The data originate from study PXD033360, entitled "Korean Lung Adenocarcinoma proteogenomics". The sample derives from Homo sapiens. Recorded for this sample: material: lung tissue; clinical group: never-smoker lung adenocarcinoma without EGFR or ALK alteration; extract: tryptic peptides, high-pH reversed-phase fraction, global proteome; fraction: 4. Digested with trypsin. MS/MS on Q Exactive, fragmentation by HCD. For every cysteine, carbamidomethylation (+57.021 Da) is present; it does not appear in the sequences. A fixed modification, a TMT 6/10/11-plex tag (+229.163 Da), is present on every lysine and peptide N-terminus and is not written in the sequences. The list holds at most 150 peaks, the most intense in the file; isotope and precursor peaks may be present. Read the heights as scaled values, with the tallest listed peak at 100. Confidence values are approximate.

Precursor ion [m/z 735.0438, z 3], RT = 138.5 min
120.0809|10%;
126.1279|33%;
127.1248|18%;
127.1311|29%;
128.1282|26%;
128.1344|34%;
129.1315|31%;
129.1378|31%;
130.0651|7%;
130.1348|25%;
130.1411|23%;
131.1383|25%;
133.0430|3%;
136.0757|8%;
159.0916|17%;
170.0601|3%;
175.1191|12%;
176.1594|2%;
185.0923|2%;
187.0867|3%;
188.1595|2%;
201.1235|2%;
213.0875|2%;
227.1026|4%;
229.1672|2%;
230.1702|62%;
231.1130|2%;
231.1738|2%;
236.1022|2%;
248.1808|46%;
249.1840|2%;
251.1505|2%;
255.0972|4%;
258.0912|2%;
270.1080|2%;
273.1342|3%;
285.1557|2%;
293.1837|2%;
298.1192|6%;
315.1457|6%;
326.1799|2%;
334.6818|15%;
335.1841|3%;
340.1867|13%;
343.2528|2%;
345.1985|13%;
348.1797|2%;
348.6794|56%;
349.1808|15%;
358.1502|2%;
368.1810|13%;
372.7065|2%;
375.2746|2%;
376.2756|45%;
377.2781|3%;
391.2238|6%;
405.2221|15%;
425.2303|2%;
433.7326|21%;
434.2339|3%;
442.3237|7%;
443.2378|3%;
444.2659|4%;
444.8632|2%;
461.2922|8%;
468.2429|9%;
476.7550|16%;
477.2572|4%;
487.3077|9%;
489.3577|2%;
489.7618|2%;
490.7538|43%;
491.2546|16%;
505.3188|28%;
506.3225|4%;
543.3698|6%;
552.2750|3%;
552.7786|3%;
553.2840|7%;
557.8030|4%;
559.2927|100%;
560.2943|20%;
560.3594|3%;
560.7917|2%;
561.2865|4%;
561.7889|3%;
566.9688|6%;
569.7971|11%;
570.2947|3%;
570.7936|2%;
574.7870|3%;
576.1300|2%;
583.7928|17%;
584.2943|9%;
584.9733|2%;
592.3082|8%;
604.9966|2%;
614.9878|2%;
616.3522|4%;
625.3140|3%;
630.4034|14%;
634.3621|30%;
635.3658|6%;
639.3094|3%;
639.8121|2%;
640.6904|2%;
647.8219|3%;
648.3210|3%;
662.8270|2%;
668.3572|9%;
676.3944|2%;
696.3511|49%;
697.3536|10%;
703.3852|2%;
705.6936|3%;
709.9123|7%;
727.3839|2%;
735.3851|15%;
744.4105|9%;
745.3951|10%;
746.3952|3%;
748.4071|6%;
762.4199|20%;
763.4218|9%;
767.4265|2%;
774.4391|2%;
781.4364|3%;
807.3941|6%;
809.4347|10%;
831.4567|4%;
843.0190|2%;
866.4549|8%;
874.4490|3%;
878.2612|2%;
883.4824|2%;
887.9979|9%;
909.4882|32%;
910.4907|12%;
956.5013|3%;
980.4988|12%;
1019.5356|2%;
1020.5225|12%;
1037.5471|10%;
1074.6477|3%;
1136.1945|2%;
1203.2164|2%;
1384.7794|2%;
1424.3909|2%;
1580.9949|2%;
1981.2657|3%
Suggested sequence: DVDHLGNWQFQEEK
Probability: 99%
Not ruled out: none found
Molecular formula: C93[13C]8H149N23[15N]2O30; Theoretical neutral mass: 2202.1111 Da; Explained intensity: 72%; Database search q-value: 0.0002; From protein: Ubiquitin carboxyl-terminal hydrolase 40 (USP40, Q9NVE5); Residues: 312-325; Organism: Homo sapiens; Precursor neutral mass: 2202.110 Da
Ions assigned: 559.2927 b3+ | 230.1702 intact tag | 348.6794 b4++ | 696.3511 b4+ | 376.2756 y1+ | 490.7538 b7++ | 128.1344 tag reporter | 126.1279 tag reporter | 909.4882 y5+ | 129.1378 tag reporter | 129.1315 tag reporter | 634.3621 y3+ | 127.1311 tag reporter | 505.3188 y2+ | 128.1282 tag reporter | 131.1383 tag reporter | 130.1348 tag reporter | 130.1411 tag reporter | 433.7326 b6++ | 560.2943 b3+ iso1 | 762.4199 y4+ | 127.1248 tag reporter | 583.7928 b8++ | 159.0916 W immonium | 491.2546 b7++ iso1 | 405.2221 b5++ | 349.1808 b4++ iso1 | 345.1985 b1+ | 980.4988 b7+ | 1020.5225 y6-NH3+ | 910.4907 y5+ iso1 | 809.4347 b5+ | 745.3951 y4-NH3+ | 697.3536 b4+ iso1 | 1037.5471 y6+ | 120.0809 F immonium | 584.2943 b8++ iso1 | 668.3572 a4+ | 487.3077 y2-H2O+ | 763.4218 y4+ iso1 | 744.4105 y4-H2O+ | 866.4549 b6+ | 635.3658 y3+ iso1 | 315.1457 internal WQ | 616.3522 y3-H2O+ | 444.2659 b2+ | 506.3225 y2+ iso1 | 639.3094 b9-NH3++ | 648.3210 b9++ iso1 | 574.7870 b8-H2O++ | 781.4364 a5+ | 434.2339 b6++ iso1 | 746.3952 y4-NH3+ iso1 | 377.2781 y1+ iso1 | 647.8219 b9++ | 372.7065 y4-H2O++ | 251.1505 internal HL | 639.8121 b9-NH3++ iso1 | 285.1557 internal LGN | 1019.5356 y6-H2O+ | 358.1502 internal GNW | 231.1738 intact tag iso1